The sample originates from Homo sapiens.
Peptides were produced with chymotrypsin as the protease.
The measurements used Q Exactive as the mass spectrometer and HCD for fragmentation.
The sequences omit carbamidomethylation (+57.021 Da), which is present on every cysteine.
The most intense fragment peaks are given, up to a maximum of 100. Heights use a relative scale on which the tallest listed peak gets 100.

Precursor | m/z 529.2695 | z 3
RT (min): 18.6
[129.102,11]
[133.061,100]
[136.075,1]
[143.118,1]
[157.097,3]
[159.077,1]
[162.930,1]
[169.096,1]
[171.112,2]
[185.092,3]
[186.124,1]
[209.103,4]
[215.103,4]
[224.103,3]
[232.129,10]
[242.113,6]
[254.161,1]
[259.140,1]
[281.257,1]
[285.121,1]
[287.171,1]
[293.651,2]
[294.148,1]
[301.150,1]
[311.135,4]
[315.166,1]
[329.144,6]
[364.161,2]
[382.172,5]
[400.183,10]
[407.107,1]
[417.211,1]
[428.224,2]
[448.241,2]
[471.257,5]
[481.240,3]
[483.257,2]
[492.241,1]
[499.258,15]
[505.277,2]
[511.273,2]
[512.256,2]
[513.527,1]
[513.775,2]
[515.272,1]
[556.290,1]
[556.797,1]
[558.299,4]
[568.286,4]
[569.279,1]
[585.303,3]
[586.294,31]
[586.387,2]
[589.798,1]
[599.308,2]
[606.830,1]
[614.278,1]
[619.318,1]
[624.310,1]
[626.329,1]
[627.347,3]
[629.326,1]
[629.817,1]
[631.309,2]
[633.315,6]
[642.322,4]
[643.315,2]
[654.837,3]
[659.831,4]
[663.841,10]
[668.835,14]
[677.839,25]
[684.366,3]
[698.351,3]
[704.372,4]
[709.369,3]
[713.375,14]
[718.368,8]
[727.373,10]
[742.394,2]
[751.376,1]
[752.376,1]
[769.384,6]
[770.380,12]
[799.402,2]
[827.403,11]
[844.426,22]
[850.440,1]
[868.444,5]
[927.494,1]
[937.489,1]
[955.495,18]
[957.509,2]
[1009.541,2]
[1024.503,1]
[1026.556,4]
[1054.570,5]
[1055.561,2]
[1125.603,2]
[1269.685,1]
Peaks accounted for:
y1+ +N: 133.06
y2+ +V: 232.13
y7+: 631.31
b2+ +RP: 254.16
b4+ +SS: 428.22
b5+ +A: 499.26
b6+ +S: 586.29
b6++: 293.65
b8+ +PS: 770.38
b9+ +G: 827.40
b10+ +K: 955.50
b14++: 642.32
b15++ +A: 677.84
b16++ +V: 727.37
y2-NH3+: 215.10
y7-NH3+: 614.28
y11-NH3++: 492.24
b6-H2O+: 568.29
b8-H2O+: 752.38
b10-H2O+: 937.49
b13-H2O++: 589.80
b14-H2O++: 633.32
b15-H2O++: 668.84
b16-H2O++: 718.37
a6+: 558.30
a9+: 799.40
int AV-CO: 143.12
int PS-CO: 157.10
int SA: 159.08
int AV: 171.11
int PS: 185.09
int GK: 186.12
int PSG-H2O: 224.10
int PSG: 242.11
int GSAV: 315.17
int SPSG: 329.14
int PSGSA: 400.18
First choice: RPSSASPSGKPSGSAVN [99%]
Calculated mass: 1584.7856 Da; Matched intensity: 64%; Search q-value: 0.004; From protein: Protein PRRC2B (PRRC2B, Q5JSZ5); Protein positions: 2158-2174